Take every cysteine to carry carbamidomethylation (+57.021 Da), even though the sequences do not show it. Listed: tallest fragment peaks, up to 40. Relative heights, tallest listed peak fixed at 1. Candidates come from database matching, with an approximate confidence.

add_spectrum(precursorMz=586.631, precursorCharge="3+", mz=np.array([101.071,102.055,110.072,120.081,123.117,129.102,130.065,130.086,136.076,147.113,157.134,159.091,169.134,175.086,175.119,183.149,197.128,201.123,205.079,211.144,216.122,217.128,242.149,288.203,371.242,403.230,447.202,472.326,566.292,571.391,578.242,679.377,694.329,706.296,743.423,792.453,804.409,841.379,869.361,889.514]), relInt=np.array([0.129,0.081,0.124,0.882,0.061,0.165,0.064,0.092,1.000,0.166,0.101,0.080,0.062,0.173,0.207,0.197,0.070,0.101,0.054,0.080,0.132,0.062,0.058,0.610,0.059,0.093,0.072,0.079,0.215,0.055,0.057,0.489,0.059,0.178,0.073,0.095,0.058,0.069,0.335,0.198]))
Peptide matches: {"M[Oxidation]PWFQYPIIYDIR": "99%"}
Molecular formula: C86H120N18O20S
Explained intensity: 70%
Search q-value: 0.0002
Measured neutral mass: 1756.871 Da
Peak assignments:
mz,ion
175.119,y1
288.203,y2
403.230,y3
566.292,y4
679.377,y5
792.453,y6
889.514,y7
578.242,b4
706.296,b5
869.361,b6
183.149,int(PI-CO)
211.144,int(PI)
101.071,imm(Q)
120.081,imm(F)
136.076,imm(Y)
159.091,imm(W)

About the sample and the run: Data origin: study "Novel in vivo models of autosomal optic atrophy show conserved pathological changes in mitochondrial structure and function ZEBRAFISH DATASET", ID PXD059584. This sample is of Danio rerio origin. Conditions of this sample: material: larval heads. The peptides result from digestion with trypsin. The instrument in this experiment was Q Exactive. Fragment peaks have been charge-reduced to 1+ wherever their charge could be determined.